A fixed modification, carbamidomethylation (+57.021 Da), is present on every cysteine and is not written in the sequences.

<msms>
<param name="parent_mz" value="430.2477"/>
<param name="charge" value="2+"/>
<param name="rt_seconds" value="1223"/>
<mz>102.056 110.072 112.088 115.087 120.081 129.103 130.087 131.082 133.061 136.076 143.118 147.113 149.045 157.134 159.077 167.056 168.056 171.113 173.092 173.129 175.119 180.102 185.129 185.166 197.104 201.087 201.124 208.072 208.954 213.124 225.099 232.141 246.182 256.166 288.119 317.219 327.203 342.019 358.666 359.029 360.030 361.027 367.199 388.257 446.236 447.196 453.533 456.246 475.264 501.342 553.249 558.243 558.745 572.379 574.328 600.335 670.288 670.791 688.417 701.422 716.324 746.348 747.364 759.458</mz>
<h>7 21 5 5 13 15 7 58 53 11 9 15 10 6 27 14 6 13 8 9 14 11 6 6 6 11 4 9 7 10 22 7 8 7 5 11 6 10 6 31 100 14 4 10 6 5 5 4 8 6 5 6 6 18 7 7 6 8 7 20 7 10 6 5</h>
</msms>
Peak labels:
m/z 147.11: y1
m/z 246.18: y2
m/z 317.22: y3
m/z 388.26: y4
m/z 501.34: y5
m/z 572.38: y6
m/z 701.42: y7
m/z 159.08: b2
m/z 288.12: b3
m/z 129.10: y1-18
m/z 130.09: y1-17
m/z 131.08: a2
m/z 256.17: int ALA
m/z 327.20: int ALAA
m/z 102.06: imm. E
Best match: SAEALAAVK (0.99)
PTMs: none; Precursor error: -0.3 ppm; Matched intensity: 28%; From protein: Probable adenylyltransferase/sulfurtransferase MoeZ (moeZ, P9WMN7); Stretches of unproven order: S1-A2

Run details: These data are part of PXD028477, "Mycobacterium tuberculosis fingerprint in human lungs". Species in the dataset: Homo sapiens and Mycobacterium tuberculosis H37Rv. The sample: material: exhaled breath condensate; extract: total protein, trypsin digest. Cleaved with trypsin. Acquisition was done on Q Exactive HF-X.